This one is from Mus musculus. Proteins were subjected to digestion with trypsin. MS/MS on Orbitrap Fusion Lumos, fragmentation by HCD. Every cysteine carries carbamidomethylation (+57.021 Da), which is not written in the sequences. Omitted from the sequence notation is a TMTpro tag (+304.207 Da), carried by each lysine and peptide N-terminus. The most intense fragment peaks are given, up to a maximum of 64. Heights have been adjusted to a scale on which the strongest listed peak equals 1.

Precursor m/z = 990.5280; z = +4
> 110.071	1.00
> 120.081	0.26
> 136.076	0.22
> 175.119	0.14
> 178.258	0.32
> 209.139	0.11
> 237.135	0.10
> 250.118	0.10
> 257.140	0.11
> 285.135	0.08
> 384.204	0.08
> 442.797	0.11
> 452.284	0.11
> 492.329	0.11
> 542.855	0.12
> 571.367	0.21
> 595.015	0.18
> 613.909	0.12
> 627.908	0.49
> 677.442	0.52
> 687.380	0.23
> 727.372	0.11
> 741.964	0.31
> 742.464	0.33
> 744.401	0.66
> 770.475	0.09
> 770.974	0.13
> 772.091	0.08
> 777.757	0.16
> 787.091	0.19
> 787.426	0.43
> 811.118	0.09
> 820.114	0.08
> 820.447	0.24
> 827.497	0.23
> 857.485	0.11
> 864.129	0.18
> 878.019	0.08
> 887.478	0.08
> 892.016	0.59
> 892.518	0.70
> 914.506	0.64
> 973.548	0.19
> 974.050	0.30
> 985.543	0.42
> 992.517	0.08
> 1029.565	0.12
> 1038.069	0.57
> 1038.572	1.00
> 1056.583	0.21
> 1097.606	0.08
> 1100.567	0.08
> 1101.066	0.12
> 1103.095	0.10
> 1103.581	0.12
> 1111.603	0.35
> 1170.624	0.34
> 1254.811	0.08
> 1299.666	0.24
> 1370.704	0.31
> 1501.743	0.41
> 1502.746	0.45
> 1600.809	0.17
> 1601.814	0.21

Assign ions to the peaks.
  175.119 y1
  687.380 y7
  744.401 y8
  857.485 y9
  914.506 y10
  985.543 y11
  1056.583 y12
  1170.624 y13
  1299.666 y14
  1370.704 y15
  1501.743 y16
  1600.809 y17
  452.284 b1
  442.797 b2 2+
  492.329 b3 2+
  542.855 b4 2+
  571.367 b5 2+
  1254.811 b6
  627.908 b6 2+
  677.442 b7 2+
  741.964 b8 2+
  770.475 b9 2+
  827.497 b10 2+
  892.016 b11 2+
  973.548 b12 2+
  1038.069 b13 2+
  1111.603 b14 2+
  787.091 b15 3+
  820.114 b16 3+
  887.478 b18 3+
  727.372 y8-NH3
  1038.572 y12-H2O
  1029.565 b13-NH3 2+
  1103.095 b14-NH3 2+
  209.139 internal-HV-CO
  237.135 internal-HV
  257.140 internal-FH-CO
  285.135 internal-FH
  384.204 internal-FHV
  110.071 imm H
  120.081 imm F
  136.076 imm Y
  742.464 b8 2+ iso1
  770.974 b9 2+ iso1
  787.426 b15 3+ iso1
  892.518 b11 2+ iso1
  974.050 b12 2+ iso1
  1502.746 y16 iso1
  1601.814 y17 iso1

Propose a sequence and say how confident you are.
FKVTGLVEGNEYEFHVMAENAAGIGPASGISR
Conf.: highly likely

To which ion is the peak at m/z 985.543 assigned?
The peak at m/z 985.543 belongs to y11, i.e. the last 11 residues (AGIGPASGISR), charge 1+.